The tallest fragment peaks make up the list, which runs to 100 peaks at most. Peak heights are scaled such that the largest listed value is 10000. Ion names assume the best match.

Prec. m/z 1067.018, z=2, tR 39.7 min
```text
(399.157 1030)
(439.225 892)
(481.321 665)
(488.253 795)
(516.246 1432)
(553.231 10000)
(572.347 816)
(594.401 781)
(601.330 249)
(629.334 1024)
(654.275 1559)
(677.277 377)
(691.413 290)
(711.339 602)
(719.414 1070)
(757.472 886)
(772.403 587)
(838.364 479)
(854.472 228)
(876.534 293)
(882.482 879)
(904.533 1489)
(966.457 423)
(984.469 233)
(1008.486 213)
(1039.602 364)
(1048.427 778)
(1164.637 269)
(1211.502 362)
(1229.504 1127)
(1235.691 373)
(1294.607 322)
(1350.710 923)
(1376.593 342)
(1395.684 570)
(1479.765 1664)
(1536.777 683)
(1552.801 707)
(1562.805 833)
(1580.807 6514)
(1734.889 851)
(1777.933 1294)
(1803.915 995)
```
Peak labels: 399.157 (y3), 553.231 (y5), 654.275 (y6), 1229.504 (y11), 1376.593 (y12), 481.321 (b5), 594.401 (b6), 757.472 (b7), 904.533 (b8), 1164.637 (b10), 1235.691 (b11), 1350.710 (b12), 1479.765 (b13), 1580.807 (b14), 1734.889 (b16), 1048.427 (y10-H2O), 1211.502 (y11-H2O), 1562.805 (b14-H2O), 876.534 (a8), 572.347 (internal PVVLY), 719.414 (internal PVVLYF)
First choice: GKPVVLYFYPADETPGC[Trioxidation]TK - 0.85; or other - 0.15
Formula: C97H145N21O31S
Matched intensity: 71%
Backbone bonds with an ion: 10 of 18
Observed mass: 2132.021 Da

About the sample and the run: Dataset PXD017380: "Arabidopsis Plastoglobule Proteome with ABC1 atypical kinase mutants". Sample: Arabidopsis thaliana. Conditions of this sample: strain: Col-0; time: 2.5 weeks growth; medium: soil, 16 hour photoperiod. Protein cleavage by trypsin. Instrument used: Q Exactive.